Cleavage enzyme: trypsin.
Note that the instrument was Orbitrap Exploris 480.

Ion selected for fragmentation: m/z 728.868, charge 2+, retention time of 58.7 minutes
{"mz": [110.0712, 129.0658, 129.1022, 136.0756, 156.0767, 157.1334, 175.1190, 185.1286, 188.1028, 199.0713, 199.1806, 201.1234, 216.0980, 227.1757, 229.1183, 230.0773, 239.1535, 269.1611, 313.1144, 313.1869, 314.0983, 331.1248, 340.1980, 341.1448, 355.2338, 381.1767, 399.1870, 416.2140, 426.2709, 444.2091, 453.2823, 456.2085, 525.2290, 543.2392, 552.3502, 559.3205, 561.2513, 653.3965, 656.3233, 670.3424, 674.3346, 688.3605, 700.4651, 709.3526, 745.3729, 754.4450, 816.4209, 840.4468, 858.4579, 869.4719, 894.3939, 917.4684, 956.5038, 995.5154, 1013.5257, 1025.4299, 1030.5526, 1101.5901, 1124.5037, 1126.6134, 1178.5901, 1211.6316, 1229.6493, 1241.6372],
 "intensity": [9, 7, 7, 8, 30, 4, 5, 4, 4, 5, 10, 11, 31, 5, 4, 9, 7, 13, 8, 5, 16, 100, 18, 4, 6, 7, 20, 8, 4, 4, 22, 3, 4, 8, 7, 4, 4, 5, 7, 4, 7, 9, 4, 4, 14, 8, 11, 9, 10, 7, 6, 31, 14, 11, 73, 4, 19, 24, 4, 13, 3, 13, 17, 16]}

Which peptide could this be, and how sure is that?
1. TNDIGSDTTVLALH: 0.99

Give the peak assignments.
331.1248 (b3), 1013.5257 (y10), 216.0980 (b2), 156.0767 (y1), 453.2823 (y4), 340.1980 (y3), 314.0983 (b3-NH3), 1241.6372 (y12), 956.5038 (y9), 269.1611 (y2), 1126.6134 (y11), 995.5154 (y10-H2O), 201.1234 (int. TV), 110.0712 (immonium H), 230.0773 (int. ND), 416.2140 (a4), 754.4450 (y7), 313.1144 (b3-H2O), 869.4719 (y8), 552.3502 (y5), 199.0713 (b2-NH3), 653.3965 (y6), 157.1334 (int. LA-CO), 444.2091 (b4), 188.1028 (a2), 185.1286 (int. LA), 229.1183 (int. DI)

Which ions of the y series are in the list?
y1, y2, y3, y4, y5, y6, y7, y8, y9, y10, y11 and y12.